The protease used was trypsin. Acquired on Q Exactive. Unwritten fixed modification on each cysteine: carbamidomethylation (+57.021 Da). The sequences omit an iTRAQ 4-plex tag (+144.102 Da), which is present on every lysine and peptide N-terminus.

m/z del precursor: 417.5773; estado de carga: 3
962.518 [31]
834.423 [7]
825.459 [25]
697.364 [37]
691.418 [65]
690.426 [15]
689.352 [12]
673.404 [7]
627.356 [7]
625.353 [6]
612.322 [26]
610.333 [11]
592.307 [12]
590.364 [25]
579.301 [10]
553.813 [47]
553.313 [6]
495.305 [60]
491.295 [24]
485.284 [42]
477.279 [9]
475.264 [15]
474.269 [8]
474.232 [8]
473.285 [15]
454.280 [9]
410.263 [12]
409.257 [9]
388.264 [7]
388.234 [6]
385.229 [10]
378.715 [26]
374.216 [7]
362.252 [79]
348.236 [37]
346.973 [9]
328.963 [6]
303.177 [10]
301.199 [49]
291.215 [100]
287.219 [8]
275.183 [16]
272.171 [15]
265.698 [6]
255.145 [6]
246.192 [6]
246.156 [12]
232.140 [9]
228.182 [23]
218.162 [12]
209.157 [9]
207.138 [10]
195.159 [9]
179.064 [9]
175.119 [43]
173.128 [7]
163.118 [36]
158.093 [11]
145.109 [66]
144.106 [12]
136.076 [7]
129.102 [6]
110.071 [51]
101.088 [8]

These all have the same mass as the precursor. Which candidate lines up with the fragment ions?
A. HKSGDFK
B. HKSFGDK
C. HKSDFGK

Select C (HKSDFGK). b and y ions matched in the spectrum: 5 for A, 4 for B and 7 for C.

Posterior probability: 0.99
Peak labels:
110.071	imm. H
145.109	cleaved tag
291.215	y1+
348.236	y2+
378.715	b4++
475.264	internal-KSD
485.284	y6++
495.305	y3+
610.333	y4+
697.364	y5+